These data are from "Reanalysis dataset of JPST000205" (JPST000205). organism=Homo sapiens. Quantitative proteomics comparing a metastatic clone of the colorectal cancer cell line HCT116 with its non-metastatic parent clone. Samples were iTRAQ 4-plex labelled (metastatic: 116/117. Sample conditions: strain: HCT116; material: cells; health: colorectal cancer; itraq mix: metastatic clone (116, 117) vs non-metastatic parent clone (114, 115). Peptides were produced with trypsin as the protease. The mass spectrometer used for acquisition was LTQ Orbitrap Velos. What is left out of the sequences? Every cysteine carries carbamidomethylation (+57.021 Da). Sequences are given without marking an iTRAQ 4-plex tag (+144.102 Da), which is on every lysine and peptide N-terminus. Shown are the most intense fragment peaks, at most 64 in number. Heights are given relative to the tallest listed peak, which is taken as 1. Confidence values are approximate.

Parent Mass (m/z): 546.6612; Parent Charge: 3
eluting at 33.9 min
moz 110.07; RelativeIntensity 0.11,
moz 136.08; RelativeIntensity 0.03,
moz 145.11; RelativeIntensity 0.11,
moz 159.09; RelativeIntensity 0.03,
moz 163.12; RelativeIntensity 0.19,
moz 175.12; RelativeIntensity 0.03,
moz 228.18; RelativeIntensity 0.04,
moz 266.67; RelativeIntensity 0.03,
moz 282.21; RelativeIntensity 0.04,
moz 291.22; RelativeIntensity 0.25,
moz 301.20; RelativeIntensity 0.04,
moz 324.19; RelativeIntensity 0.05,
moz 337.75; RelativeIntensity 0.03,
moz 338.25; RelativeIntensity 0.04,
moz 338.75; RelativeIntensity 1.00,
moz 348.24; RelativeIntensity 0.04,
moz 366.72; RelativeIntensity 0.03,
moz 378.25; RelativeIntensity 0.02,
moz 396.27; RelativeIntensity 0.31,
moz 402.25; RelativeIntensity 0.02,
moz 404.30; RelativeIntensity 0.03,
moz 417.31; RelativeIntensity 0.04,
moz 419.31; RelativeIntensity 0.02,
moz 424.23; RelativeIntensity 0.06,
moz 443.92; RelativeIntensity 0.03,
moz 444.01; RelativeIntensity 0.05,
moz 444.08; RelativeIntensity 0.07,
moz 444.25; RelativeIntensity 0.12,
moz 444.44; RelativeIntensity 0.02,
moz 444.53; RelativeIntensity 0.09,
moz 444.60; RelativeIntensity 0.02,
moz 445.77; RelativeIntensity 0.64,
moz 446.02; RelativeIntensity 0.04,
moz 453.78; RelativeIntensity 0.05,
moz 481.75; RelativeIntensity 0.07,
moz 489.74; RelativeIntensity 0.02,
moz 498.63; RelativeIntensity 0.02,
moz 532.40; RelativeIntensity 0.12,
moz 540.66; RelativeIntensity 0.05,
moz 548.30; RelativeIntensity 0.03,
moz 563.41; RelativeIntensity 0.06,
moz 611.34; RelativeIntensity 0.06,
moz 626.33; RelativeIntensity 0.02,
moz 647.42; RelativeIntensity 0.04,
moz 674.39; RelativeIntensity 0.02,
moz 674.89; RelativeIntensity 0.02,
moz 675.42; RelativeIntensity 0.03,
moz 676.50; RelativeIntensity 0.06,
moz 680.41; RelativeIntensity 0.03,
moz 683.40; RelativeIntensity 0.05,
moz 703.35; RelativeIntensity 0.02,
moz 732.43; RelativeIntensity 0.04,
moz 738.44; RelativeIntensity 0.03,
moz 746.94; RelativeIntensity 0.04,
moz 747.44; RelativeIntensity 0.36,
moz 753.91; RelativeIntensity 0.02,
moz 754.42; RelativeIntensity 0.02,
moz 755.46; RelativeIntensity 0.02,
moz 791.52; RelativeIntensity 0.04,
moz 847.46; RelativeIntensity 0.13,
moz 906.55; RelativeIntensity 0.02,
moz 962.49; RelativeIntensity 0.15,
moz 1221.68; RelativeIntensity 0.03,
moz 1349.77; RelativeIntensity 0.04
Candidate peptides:
#1 KWEDDLKK	99%
Modifications: only the fixed ones; Calculated mass: 1636.9636 Da; Error: -1.1 ppm; Matched intensity: 49%; From protein: Protein phosphatase 1 regulatory subunit 12A (PPP1R12A, O14974); Position in protein: 532-539; Species: Homo sapiens; Residues whose order the peaks leave open: W2-E3
Ions assigned: 145.11 (tag ion); 282.21 (y2 2+); 291.22 (y1); 338.75 (y3 2+); 366.72 (b3 2+); 396.27 (y4 2+); 417.31 (b1); 424.23 (b4 2+); 453.78 (y5 2+); 481.75 (b5 2+); 540.66 (parent-H2O 3+); 563.41 (y2); 611.34 (y7 2+); 674.39 (b7 2+); 676.50 (y3); 732.43 (b3); 791.52 (y4); 847.46 (b4); 906.55 (y5); 962.49 (b5); 1221.68 (y7)